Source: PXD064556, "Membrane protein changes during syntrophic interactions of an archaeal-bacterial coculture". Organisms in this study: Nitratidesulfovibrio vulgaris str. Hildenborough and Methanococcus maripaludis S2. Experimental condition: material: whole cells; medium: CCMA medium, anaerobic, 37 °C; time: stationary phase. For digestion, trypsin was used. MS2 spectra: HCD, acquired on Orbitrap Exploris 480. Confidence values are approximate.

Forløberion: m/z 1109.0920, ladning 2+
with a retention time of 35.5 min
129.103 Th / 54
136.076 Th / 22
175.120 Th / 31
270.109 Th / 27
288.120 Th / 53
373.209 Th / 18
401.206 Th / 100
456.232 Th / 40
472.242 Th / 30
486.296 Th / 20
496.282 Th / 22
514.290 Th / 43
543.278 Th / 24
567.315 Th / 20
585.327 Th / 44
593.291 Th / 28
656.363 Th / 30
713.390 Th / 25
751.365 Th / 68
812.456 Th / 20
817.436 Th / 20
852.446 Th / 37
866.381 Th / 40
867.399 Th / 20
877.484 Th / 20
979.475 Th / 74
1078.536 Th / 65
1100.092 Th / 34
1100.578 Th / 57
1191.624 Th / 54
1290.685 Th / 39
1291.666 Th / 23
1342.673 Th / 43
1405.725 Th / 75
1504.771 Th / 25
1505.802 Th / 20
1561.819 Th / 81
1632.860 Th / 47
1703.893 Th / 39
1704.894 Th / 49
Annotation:
- y1, 175.120
- b3-18, 270.109
- b3, 288.120
- a4, 373.209
- b4, 401.206
- y4, 456.232
- a5, 486.296
- b5-18, 496.282
- b5, 514.290
- b6-18, 567.315
- b6, 585.327
- y5, 593.291
- b7, 656.363
- b8, 713.390
- y7, 751.365
- b9, 812.456
- y17^2+, 852.446
- y8, 866.381
- y9, 979.475
- y10, 1078.536
- parent-18^2+, 1100.092
- parent-17^2+, 1100.578
- y11, 1191.624
- y12, 1290.685
- y13, 1405.725
- y14, 1504.771
- y15, 1561.819
- y16, 1632.860
- y17, 1703.893
- y17 isotope, 1704.894
Possible identities: {"ASELIAAGVDVLVLDSAHGHSR": "99%"}
Monoisotopic mass: 2216.1549 Da | Precursor error: +6.5 ppm | Intensity explained: 83% | Protein: Inosine-5'-monophosphate dehydrogenase (guaB, Q72D85) | Residues: 233-254 | Taxon: Nitratidesulfovibrio vulgaris | Neutral mass: 2216.169 Da